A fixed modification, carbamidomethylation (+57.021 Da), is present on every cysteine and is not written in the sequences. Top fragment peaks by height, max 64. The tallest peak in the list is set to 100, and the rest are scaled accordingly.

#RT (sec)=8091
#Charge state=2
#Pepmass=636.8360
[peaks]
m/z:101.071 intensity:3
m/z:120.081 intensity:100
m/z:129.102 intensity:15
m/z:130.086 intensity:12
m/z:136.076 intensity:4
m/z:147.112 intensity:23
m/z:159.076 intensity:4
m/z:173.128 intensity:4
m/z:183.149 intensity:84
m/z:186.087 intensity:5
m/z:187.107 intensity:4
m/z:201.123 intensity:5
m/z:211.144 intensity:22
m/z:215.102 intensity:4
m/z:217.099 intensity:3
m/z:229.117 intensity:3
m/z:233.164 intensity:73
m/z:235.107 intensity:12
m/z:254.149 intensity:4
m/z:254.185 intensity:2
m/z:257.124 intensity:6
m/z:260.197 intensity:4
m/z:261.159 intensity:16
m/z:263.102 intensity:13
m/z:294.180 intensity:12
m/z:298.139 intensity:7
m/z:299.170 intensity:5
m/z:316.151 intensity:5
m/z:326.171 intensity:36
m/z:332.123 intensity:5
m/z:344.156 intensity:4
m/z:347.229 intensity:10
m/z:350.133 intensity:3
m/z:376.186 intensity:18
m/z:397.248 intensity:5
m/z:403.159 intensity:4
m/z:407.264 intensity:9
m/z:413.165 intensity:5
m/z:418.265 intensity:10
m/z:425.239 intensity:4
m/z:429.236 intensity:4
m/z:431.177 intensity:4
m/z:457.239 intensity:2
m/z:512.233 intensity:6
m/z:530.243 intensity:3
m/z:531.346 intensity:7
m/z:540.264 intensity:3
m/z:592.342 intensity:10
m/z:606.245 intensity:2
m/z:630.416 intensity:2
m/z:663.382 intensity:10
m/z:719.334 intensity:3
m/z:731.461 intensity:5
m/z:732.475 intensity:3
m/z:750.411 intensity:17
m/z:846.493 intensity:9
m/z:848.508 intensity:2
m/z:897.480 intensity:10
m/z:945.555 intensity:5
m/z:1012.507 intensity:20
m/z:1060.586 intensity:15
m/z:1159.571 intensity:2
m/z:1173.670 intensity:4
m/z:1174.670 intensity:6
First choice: LFDFSAGQLFK
P(correct): 0.99
Modified residues: none
Molecular formula: C62H89N13O16
Explained intensity: 56%
Bonds covered: 9 of 10
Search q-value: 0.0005
Neutral mass: 1271.657 Da
Order not fixed by the main ion series: G7-Q8
Assignments: Q immonium at 101.07, F immonium at 120.08, y1-H2O at 129.10, y1-NH3 at 130.09, y1 at 147.11, int. SA at 159.08, int. GQ at 186.09, a2 at 233.16, int. FS at 235.11, int. AGQ at 257.12, b2 at 261.16, int. FD at 263.10, y2 at 294.18, int. GQL at 299.17, int. DFS-H2O at 332.12, int. SAGQ at 344.16, int. DFS at 350.13, b3 at 376.19, y3 at 407.26, y5 at 592.34, y6 at 663.38, y7 at 750.41, y8 at 897.48, y9 at 1012.51, y10 at 1159.57

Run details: Protease for the digest: trypsin. Fragment spectra were generated by HCD and measured on Q Exactive.